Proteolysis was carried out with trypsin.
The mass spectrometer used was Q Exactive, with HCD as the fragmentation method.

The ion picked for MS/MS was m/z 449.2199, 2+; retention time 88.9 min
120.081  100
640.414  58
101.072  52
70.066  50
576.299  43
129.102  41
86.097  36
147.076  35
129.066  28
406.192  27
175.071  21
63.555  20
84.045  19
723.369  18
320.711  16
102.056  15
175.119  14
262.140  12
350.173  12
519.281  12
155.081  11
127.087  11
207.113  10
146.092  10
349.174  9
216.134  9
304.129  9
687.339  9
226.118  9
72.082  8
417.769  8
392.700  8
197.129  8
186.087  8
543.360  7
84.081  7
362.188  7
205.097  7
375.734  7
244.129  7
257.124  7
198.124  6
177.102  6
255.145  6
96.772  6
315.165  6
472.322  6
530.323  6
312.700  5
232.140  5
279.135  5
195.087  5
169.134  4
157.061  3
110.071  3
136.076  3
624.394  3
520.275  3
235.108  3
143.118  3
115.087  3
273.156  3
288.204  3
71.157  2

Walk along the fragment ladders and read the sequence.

The neutral mass of the precursor (m/z 449.2199, 2+) is 896.425 Da.

From a start of water plus a proton (19.018), the y ions read from the C-terminal end:
y2 262.140: +243.122 = a mass that would fit D + K, or R + S
y3 349.174: +87.034 = S
y4 406.192: +57.018 = G
y5 519.281: +113.089 = L/I
y6 576.299: +57.018 = G
y7 723.369: +147.070 = F
What is left from the last y ion to MH+: 174.06 = maybe S + S

So far the sequence reads {174.06}FGLGS{243.122}, with masses in place of the unread parts. Each L may be isoleucine.

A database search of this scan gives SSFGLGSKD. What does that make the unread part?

174.06 = SS (calculated 174.064)
243.122 = KD (calculated 243.122)
Its calculated mass is 896.424 Da, and the precursor gives 896.425.

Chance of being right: 99%
Assignments: 120.081 = imm. F; 576.299 = y6; 86.097 = imm. L/I; 147.076 = a2; 406.192 = y4; 175.071 = b2; 723.369 = y7; 262.140 = y2; 519.281 = y5; 349.174 = y3; 304.129 = b3-H2O; 84.081 = imm. K-NH3; 362.188 = y7^2; 244.129 = y2-H2O; 255.145 = internal GSK-H2O; 315.165 = internal GLGS; 195.087 = y4-NH3^2; 157.061 = b2-H2O; 273.156 = internal GSK